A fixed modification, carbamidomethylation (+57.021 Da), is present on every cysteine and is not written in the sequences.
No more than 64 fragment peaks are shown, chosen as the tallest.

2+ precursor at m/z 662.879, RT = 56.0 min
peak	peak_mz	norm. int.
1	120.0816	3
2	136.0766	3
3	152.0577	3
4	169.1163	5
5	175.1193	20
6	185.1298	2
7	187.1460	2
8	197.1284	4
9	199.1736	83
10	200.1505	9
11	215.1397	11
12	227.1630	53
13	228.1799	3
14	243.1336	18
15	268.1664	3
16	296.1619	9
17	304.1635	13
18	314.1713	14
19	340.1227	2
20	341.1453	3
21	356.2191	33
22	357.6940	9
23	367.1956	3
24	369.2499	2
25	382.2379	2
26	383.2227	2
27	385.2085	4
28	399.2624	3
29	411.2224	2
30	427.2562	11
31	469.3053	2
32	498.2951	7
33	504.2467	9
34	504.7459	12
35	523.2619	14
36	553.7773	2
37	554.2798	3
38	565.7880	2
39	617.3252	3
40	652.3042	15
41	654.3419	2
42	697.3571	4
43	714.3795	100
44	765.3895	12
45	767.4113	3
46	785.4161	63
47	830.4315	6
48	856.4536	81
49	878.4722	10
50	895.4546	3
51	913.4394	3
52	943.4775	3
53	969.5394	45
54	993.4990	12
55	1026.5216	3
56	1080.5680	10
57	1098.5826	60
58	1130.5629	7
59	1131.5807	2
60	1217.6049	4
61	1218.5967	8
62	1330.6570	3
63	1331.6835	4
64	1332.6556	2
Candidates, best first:
1. LIELAAPALEER (confidence 99%)
Mods: none
Molecular formula: C59H101N15O19
Calculated mass: 1323.7398 Da
Matched intensity: 61%
Bond coverage: 8 of 11
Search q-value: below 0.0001
Neutral mass: 1323.743 Da
Matched peaks:
  714.38 y6
  856.45 y8
  785.42 y7
  1098.58 y10
  969.54 y9
  356.22 b3
  175.12 y1
  243.13 int IE
  314.17 int ELA
  304.16 y2
  427.26 int IELA
  215.14 int IE-CO
  1080.57 y10-H2O
  357.69 y6^2
  296.16 int ELA-H2O
  385.21 int ELAA
  697.36 y6-NH3
  617.33 y5
  767.41 y7-H2O
  185.13 int LA
  469.31 b4
  411.22 int PALE
Likely also present: VPENTLLSHDLLEGGYAR (3+), giving b2 197.13, y5 523.26, y6 652.30, y7 765.39, y8 878.47, y9 993.50, y10 1130.56

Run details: Sample origin: Brucella abortus. Cells were washed, sonicated in lysis buffer, then proteins were reduced, alkylated and trypsin-digested in solution. Nano-LC C18, 195 min gradient, Q Exactive HF, data-dependent top-15 HCD, label-free quantification with Proteome Discoverer/SEQUEST. Conditions of this sample: strain: 104-M; material: cells. The proteins underwent trypsin digestion.